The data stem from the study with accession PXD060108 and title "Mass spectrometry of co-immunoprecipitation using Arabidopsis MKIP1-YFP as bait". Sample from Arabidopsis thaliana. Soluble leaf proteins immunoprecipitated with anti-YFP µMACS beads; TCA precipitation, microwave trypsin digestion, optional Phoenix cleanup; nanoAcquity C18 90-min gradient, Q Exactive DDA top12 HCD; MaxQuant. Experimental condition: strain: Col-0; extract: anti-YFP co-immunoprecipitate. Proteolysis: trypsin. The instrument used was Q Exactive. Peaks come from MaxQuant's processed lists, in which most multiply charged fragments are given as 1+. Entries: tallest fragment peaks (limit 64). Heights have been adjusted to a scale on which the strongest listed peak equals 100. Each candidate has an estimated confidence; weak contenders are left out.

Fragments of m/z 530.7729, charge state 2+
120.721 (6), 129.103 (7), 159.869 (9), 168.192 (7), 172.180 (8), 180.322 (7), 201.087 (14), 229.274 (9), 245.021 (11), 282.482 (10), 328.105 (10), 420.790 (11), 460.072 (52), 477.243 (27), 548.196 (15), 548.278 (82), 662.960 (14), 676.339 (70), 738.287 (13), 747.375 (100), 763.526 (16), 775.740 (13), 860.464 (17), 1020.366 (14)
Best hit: EALAQAQSSR, probability 0.99
Explained peaks: 201.09 b2; 477.24 y4; 548.28 y5; 676.34 y6; 747.38 y7; 860.46 y8